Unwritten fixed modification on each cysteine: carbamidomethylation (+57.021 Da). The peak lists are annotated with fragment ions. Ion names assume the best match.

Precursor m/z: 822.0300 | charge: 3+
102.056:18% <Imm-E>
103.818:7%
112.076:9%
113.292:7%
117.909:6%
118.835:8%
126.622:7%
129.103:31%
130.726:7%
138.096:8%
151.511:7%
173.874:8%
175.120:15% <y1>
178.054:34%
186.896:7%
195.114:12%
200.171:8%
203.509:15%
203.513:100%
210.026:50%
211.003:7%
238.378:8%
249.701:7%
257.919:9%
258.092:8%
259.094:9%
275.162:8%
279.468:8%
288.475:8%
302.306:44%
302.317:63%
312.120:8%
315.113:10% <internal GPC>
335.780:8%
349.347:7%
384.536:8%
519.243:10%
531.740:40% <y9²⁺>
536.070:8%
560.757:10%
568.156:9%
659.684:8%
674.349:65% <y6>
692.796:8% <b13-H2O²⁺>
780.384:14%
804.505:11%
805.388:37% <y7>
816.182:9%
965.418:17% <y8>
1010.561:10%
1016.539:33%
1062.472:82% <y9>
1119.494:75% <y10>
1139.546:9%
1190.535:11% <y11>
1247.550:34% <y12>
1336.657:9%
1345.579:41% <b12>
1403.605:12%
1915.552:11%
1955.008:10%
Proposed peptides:
* KEDEKEEEEAGAGPCMGEEALR [90%]
PTMs: only the fixed ones; Calculated monoisotopic mass: 2463.0530 Da; Cleavages seen: 8 of 21; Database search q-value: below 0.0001; Observed mass: 2463.068 Da

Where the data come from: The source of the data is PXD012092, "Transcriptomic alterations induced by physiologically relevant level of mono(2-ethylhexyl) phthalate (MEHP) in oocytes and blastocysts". Sample organism: Bos taurus. The sample: material: in vitro matured oocytes (pool of 200). Digestion enzyme: trypsin. The mass spectrometer was Q Exactive.